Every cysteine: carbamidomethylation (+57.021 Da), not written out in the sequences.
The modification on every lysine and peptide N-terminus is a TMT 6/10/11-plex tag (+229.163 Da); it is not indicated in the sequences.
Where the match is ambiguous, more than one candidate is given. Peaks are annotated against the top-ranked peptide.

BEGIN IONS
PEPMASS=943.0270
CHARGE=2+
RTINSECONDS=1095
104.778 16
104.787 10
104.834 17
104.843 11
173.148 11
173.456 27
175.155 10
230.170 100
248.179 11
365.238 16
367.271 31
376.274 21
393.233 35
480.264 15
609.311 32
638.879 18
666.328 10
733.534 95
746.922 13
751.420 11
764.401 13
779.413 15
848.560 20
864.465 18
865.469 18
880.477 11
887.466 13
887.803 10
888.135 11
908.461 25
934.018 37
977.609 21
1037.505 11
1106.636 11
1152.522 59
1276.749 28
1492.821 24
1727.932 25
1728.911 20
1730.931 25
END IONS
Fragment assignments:
* 376.274 = y1
* 733.534 = y2
* 848.560 = y3
* 977.609 = y4
* 1106.636 = y5
* 1276.749 = y7
* 638.879 = y7 2+
* 1492.821 = y9
* 746.922 = y9 2+
* 393.233 = b1
* 480.264 = b2
* 609.311 = b3
* 666.328 = b4
* 779.413 = b5
* 908.461 = b6
* 1037.505 = b7
* 1152.522 = b8
* 365.238 = a1
* 751.420 = a5
* 934.018 = precursor-H2O 2+
* 230.170 = cleaved tag
Proposed peptide: YSEGLEEDKK (0.99)
Bonds covered: 9 of 9
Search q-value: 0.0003
Source protein: Small ribosomal subunit protein uS3c (rps3, P56798)
Stretches of unproven order: none

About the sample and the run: Sample organism: Arabidopsis thaliana. Quantitative proteomics of Arabidopsis thaliana seedlings comparing the gr1 mutant with wild type. Samples were TMT 6-plex labelled, pooled and fractionated by high pH reverse-phase HPLC, so each run is one fraction of the mixed sample. Experimental condition: material: seedling. enzyme=trypsin. Acquired on Q Exactive with HCD.